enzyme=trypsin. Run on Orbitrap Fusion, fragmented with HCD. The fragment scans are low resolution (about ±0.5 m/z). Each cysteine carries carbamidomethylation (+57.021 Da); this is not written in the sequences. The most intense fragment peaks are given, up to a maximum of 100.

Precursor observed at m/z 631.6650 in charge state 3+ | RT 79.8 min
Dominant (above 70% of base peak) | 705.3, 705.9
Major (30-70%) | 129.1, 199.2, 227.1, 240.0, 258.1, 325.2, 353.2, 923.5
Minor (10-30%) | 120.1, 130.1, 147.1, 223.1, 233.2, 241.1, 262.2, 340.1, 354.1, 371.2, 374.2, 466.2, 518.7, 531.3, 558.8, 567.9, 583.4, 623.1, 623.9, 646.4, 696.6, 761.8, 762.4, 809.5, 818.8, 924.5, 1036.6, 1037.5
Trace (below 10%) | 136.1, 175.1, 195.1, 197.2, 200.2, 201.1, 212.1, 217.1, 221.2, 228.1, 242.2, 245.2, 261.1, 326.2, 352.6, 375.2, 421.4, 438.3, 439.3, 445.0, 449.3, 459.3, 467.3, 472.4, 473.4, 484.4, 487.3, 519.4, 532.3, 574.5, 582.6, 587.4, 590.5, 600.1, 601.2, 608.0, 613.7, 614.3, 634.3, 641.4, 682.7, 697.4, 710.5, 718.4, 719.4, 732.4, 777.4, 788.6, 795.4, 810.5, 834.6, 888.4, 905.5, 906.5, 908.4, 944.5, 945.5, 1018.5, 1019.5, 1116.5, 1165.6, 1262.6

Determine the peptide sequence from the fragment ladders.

Precursor m/z = 631.6650, charge = 3+, neutral mass = 1891.973 Da.

y ladder from the C-terminus, baseline water + proton = 19.018:
y1 147.1: +128.1 = K/Q
y2 262.2: +115.1 = D
y4 531.3: +269.1 = a gap that fits L/I + R (order open)
y5 646.4: +115.1 = D
y6 809.5: +163.1 = Y
y7 923.5: +114.0 = N
y8 1036.6: +113.1 = L/I
y9 1165.6: +129.0 = E
y10 1262.6: +97.0 = P
MH+ exceeds the last y ion by 630.4, corresponding to a gap, left open

From the N-terminus, the b series, with one proton (1.007) as its origin:
b2 258.1: +257.1 = a gap that fits A + W, or C(+57.02) + P, or E + K/Q, or R + T (order open)
b3 371.2: +113.1 = L/I
b4 484.4: +113.2 = L/I

b 484.4 plus y 1262.6 differs from the neutral mass plus two protons by 147.0 = F

So far the sequence reads <257.1>LLFPELNYD<269.1>D(K/Q), with masses in place of the unread parts. I and L are not distinguished.

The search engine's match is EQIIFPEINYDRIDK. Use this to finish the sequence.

The gap of 257.1 is EQ, calculated 257.101.
The gap of 269.1 is RI, calculated 269.185.
The peptide's calculated mass is 1891.968 Da.

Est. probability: 0.99
Labelled peaks: 120.1 = imm(F), 129.1 = y1-H2O+, 136.1 = imm(Y), 147.1 = y1+, 240.0 = b2-H2O+, 245.2 = y2-NH3+, 258.1 = b2+, 262.2 = y2+, 353.2 = b3-H2O+, 354.1 = b3-H2O+ isotope, 371.2 = b3+, 466.2 = b4-H2O+, 484.4 = b4+, 518.7 = y8++, 531.3 = y4+, 532.3 = y4+ isotope, 574.5 = y9-H2O++, 583.4 = y9++, 614.3 = b5-NH3+, 623.1 = y10-H2O++, 646.4 = y5+, 696.6 = y11-H2O++, 705.3 = y11++, 761.8 = y12++, 809.5 = y6+, 810.5 = y6+ isotope, 818.8 = y13++, 905.5 = y7-H2O+, 906.5 = y7-NH3+, 923.5 = y7+, 924.5 = y7+ isotope, 1018.5 = y8-H2O+, 1019.5 = y8-NH3+, 1036.6 = y8+, 1037.5 = y8+ isotope, 1165.6 = y9+, 1262.6 = y10+